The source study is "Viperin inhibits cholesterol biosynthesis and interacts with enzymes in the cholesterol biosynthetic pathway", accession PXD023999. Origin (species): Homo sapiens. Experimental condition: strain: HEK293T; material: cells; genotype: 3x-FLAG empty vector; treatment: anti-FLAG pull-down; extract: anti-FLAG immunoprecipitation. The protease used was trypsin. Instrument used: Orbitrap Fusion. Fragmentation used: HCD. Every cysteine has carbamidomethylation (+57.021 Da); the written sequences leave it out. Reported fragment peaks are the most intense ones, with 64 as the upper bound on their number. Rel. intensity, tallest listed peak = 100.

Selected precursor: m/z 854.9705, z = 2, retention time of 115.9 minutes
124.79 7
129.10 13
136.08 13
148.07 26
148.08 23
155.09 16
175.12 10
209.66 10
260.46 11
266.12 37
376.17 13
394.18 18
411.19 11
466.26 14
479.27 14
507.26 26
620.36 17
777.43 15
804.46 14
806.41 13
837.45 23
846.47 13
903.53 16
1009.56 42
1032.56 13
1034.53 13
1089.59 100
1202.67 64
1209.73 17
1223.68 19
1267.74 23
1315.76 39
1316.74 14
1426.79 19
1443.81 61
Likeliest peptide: HQQLLGEVLTQLSSR - firm
Chemical formula: C73H125N23O24 | Mass error: -0.2 ppm | Bond coverage: 8 of 14 | Protein match: Cullin-1 (CUL1, Q13616) | Taxon: Homo sapiens | Stretches of unproven order: H1-Q2, L9-S14
Annotation: y1 = 175.12 | y7 = 804.46 | y8 = 903.53 | y9 = 1032.56 | y10 = 1089.59 | y11 = 1202.67 | y12 = 1315.76 | y13 = 1443.81 | b2 = 266.12 | b3 = 394.18 | b4 = 507.26 | b5 = 620.36 | b7 = 806.41 | y13-NH3 = 1426.79 | y14-H2O^2 = 777.43 | b3-H2O = 376.17 | a4 = 479.27 | parent-NH3^2 = 846.47